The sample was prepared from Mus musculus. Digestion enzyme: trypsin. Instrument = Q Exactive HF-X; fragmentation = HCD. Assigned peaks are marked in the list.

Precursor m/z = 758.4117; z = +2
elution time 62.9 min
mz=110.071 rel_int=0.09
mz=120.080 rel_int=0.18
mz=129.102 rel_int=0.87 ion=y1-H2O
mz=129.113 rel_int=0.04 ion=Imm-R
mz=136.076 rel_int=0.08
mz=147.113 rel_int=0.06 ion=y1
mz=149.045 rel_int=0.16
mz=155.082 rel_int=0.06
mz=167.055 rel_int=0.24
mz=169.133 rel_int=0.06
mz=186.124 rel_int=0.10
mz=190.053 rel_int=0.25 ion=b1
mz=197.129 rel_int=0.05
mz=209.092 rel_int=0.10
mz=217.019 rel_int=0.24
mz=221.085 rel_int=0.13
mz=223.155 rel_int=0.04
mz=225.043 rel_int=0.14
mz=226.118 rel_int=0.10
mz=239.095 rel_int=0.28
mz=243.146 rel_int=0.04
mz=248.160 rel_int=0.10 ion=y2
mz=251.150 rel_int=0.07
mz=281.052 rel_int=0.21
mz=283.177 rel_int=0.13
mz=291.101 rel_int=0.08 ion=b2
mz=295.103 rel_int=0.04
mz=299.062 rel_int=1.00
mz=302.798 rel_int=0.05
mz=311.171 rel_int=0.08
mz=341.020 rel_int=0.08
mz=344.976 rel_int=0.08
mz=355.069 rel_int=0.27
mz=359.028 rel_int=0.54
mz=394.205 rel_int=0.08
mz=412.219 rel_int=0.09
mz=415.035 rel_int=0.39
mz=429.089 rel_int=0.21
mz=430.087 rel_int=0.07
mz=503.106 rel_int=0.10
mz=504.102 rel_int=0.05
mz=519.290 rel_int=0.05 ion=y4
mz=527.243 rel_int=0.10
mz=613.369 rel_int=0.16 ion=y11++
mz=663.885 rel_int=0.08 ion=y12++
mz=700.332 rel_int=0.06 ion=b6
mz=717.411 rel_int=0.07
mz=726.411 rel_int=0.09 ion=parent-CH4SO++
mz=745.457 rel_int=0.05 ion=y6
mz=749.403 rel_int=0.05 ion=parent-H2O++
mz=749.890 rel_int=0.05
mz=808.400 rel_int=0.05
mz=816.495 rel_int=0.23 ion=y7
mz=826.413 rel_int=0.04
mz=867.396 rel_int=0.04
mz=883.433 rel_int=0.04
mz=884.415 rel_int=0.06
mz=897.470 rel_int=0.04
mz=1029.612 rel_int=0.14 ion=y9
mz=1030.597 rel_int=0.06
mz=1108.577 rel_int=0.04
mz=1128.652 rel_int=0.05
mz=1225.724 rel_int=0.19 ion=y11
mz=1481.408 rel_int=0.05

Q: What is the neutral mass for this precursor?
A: The calculation (m/z − 1.00728) × 2 returns 1514.809 Da.

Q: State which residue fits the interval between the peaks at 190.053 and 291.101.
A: Measured gap 101.048 versus residue mass 101.048: a match to threonine (T).

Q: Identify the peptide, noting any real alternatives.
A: [Acetyl]-M[Oxidation]TPVNVALIRDTK 99%

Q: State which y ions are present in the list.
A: y1, y2, y4, y6, y7, y9, y11 and y12.

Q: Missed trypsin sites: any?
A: 1, located after R10.